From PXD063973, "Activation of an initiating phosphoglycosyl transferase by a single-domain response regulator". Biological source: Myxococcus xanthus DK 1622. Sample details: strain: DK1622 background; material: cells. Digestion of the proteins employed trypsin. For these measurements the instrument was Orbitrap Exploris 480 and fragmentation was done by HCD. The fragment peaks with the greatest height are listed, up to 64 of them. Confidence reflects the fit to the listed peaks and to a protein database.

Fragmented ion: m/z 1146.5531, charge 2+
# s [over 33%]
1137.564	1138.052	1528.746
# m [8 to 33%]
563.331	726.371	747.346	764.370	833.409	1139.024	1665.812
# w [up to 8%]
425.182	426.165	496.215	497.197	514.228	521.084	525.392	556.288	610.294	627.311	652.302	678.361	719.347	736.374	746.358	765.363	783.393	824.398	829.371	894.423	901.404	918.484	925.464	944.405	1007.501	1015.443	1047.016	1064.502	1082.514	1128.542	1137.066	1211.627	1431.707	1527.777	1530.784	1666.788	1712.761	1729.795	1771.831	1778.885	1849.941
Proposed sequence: QAGADAIHPGYGFLSEN[Deamidated]AAFVR
Chance of being right: 99%
Modifications: deamidation on N17
Monoisotopic mass: 2291.0971 Da
Precursor mass error: -2.4 ppm
Cleavages seen: 12 of 21
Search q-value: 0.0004
Taxon: Myxococcus xanthus
Measured neutral mass: 2291.092 Da
Stretches of unproven order: G3-D5, G10-Y11, G12-F13, S15-E16, A18-R22
Peak assignments:
| m/z | ion |
|---|---|
| 425.182 | b(5)-H2O |
| 426.165 | b(5)-NH3 |
| 496.215 | b(6)-H2O |
| 497.197 | b(6)-NH3 |
| 514.228 | b(6) |
| 563.331 | y(5) |
| 610.294 | b(7)-NH3 |
| 627.311 | b(7) |
| 678.361 | y(6) |
| 736.374 | a(8) |
| 746.358 | b(8)-H2O |
| 747.346 | b(8)-NH3 |
| 764.370 | b(8) |
| 824.398 | y(15)-H2O²⁺ |
| 833.409 | y(15)²⁺ |
| 894.423 | y(8) |
| 901.404 | b(10)-NH3 |
| 925.464 | y(17)²⁺ |
| 1007.501 | y(9) |
| 1047.016 | y(20)²⁺ |
| 1082.514 | y(21)²⁺ |
| 1137.564 | p-H2O²⁺ |
| 1138.052 | p-NH3²⁺ |
| 1211.627 | y(11) |
| 1431.707 | y(13) |
| 1528.746 | y(14) |
| 1665.812 | y(15) |
| 1712.761 | b(17)-NH3 |
| 1729.795 | b(17) |
| 1778.885 | y(16) |
| 1849.941 | y(17) |